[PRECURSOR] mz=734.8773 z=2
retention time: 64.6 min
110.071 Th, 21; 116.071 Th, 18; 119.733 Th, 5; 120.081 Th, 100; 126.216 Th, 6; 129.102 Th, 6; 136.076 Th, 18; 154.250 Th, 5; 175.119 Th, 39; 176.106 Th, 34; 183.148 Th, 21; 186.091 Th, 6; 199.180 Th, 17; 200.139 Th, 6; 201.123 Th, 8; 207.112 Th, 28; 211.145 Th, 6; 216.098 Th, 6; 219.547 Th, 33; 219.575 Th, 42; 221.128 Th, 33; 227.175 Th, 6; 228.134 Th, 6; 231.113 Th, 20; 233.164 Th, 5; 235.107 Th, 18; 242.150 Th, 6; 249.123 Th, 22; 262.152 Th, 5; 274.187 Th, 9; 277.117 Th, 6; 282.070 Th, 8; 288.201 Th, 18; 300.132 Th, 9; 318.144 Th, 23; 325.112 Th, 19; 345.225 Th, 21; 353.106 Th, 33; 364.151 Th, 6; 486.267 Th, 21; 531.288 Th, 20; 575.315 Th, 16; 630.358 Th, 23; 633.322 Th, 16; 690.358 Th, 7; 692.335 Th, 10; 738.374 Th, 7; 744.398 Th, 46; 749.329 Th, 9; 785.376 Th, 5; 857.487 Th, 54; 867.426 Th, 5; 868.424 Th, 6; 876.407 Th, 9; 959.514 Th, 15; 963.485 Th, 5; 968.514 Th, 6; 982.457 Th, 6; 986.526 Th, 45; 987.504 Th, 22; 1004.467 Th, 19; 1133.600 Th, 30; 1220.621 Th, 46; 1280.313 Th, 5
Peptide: FTSFELNVNELR 0.99
Theoretical neutral mass: 1467.7358 Da
Bonds covered: 9 of 11
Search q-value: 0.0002
Residues the ladder does not order: F1-T2, N9-E10
What each peak is: 120.081 is Imm-F | 175.119 is y1 | 200.139 is internal-LN-CO | 207.112 is internal-SF-CO | 221.128 is a2 | 228.134 is internal-LN | 231.113 is b2-H2O | 235.107 is internal-SF | 249.123 is b2 | 277.117 is internal-FE | 288.201 is y2 | 318.144 is b3-H2O | 364.151 is internal-SFE | 531.288 is y4 | 630.358 is y5 | 744.398 is y6 | 857.487 is y7 | 968.514 is y8-H2O | 986.526 is y8 | 1133.600 is y9 | 1220.621 is y10

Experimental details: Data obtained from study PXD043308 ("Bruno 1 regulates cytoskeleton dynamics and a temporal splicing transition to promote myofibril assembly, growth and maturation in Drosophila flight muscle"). Organism of origin: Drosophila melanogaster. Conditions of this sample: material: flight muscle. Proteins were cut into peptides with trypsin. Fragment spectra were generated by HCD and measured on Q Exactive HF.